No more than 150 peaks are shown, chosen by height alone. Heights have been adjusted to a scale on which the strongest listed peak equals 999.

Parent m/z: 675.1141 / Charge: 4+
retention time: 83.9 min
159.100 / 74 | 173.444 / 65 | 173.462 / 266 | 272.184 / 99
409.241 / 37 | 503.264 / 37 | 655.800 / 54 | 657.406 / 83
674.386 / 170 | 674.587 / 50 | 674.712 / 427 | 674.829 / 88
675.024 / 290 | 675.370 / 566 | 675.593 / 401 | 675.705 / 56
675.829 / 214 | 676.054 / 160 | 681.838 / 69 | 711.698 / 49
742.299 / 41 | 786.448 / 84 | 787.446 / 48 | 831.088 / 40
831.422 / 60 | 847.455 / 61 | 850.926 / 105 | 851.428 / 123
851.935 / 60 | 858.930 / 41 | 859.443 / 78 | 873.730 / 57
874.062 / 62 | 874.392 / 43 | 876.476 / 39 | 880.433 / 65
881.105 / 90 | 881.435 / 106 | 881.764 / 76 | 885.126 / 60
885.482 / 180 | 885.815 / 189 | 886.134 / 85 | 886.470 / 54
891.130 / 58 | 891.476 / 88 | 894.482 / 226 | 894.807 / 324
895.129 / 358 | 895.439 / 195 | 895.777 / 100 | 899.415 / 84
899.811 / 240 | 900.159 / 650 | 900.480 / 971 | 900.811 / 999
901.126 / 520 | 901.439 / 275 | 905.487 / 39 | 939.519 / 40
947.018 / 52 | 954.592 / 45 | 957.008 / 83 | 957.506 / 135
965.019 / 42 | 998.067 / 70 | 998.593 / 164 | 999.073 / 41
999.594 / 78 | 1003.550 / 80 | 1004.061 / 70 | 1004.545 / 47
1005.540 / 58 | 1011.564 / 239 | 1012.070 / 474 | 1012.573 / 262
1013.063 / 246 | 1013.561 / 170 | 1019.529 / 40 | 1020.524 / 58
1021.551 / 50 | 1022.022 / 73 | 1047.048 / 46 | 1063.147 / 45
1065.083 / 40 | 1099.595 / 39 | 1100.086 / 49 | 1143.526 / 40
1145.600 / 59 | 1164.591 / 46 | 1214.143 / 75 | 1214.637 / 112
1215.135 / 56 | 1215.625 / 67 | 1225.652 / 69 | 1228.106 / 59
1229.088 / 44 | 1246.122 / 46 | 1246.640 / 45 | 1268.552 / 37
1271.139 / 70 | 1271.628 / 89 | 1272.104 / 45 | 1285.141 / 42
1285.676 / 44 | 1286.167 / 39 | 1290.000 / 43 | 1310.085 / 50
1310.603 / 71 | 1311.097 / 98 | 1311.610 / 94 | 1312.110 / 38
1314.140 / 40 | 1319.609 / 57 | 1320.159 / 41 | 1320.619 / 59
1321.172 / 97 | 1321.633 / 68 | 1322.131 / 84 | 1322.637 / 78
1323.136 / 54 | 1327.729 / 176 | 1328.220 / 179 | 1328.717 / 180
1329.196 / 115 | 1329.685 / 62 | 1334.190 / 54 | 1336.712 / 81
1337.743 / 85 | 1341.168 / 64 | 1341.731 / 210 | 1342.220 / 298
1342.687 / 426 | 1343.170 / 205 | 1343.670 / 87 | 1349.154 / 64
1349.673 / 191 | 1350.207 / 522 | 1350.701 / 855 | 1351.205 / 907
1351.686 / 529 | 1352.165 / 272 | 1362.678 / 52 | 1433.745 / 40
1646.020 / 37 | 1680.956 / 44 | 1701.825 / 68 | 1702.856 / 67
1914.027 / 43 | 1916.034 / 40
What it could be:
- LLQERELVEPLTPSGEAPNQAHLR	very likely
Chemical formula: C117H193N35O38
Monoisotopic mass: 2696.4246 Da
Precursor mass error: +1.0 ppm
Explained intensity: 10%
Cleavages seen: 9 of 23
Peak identities:
z_1	159.100
z_2	272.184
z_3	409.241
c_5	657.406
c_6	786.448
c_6 13C	787.446
c_23+++	847.455
z_16++	850.926
z_16++ 13C	851.428
z_16++ 13C2	851.935
z_8+H	891.476
prec+++	899.811
z_18++	957.008
z_18++ 13C	957.506
c_8	998.593
c_8 13C	999.594
z_9	1019.529
z_9+H	1020.524
z_20++	1099.595
c_21++	1145.600
c_22++	1214.143
c_22++ 13C	1214.637
c_22++ 13C2	1215.135
z_22++	1228.106
z_13+H	1362.678

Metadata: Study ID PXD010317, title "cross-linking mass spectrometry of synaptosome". The sample under study is from Mus musculus. The sample: run type: fraction series; strain: C57BL/6; material: cerebellum; extract: synaptosome fraction; treatment: DSSO cross-linking; fraction: SCX fraction 17. For digestion, trypsin was used. The peptide ions were fragmented by ETD; the mass spectrometer was LTQ Orbitrap Elite.